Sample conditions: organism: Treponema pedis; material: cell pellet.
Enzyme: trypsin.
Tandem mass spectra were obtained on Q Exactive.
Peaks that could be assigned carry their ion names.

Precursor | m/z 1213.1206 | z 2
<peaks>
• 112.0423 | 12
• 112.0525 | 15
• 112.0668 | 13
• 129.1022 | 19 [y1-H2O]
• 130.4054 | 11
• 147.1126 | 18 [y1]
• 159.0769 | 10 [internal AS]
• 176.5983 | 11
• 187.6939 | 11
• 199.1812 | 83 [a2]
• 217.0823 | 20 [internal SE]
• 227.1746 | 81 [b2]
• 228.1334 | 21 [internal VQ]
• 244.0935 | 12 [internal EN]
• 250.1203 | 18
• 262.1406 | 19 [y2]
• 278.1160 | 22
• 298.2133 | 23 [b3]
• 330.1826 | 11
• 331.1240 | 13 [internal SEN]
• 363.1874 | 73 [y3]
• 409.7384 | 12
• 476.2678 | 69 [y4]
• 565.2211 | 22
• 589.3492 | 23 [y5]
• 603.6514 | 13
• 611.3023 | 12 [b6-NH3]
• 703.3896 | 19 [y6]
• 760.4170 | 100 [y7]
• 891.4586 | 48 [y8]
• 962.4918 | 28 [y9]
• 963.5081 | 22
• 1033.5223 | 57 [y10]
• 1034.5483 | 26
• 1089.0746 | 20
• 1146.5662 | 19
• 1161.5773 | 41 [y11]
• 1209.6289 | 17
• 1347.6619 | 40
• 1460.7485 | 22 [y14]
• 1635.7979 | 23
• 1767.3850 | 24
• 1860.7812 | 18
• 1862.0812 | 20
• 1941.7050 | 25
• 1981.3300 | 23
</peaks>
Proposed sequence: LIASENYSSLSVQAAMGNLLTDK
Conf.: 0.99
Error: +2.5 ppm | Explained intensity: 64% | Bonds covered: 14 of 22 | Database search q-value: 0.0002 | Source protein: Serine hydroxymethyltransferase (glyA, S6A353) | Position in protein: 54-76 | Observed mass: 2424.227 Da